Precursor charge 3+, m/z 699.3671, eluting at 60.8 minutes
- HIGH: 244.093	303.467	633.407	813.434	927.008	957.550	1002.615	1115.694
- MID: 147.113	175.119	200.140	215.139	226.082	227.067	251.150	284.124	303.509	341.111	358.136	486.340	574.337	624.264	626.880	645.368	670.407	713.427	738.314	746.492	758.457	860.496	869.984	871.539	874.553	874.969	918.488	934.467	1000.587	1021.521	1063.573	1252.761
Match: DQNIDEEHIQQLFLVVR
Probability: 0.99
Mods: none | Formula: C92H146N26O30 | Monoisotopic mass: 2095.0698 Da | Precursor error: +4.6 ppm | Intensity explained: 58% | Observed mass: 2095.079 Da | Order not fixed by the main ion series: D1-Q2, D5-E7, L14-V16
Peak labels: 175.119 [y1], 486.340 [y4], 633.407 [y5], 746.492 [y6], 874.553 [y7], 1002.615 [y8], 1115.694 [y9], 1252.761 [y10], 626.880 [y10 2+], 813.434 [y13 2+], 869.984 [y14 2+], 927.008 [y15 2+], 244.093 [b2], 358.136 [b3], 918.488 [y15-NH3 2+], 226.082 [b2-H2O], 227.067 [b2-NH3], 341.111 [b3-NH3], 251.150 [internal-HI]

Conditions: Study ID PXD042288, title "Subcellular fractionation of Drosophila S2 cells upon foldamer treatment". Source organism: Drosophila melanogaster. The study examines how synthetic foldamers that mimic double-stranded DNA affect the chromatin-bound proteome, with a focus on interference with the origin recognition complex. Drosophila cells were grown with 10 µM foldamer or without foldamer for 48 h, then separated into subcellular fractions for proteomic comparison. Cells were separated with a subcellular protein fractionation kit with an adapted MNase step, then digested by iST with SP3. Peptides were run on nanoLC C18 with a 50-min gradient and DDA on a Q Exactive HF or Orbitrap Exploris 480. Sample conditions: material: cultured cells; medium: Schneider's Drosophila medium; time: 48 h. Digestion enzyme: trypsin. Instrument: Q Exactive HF, HCD.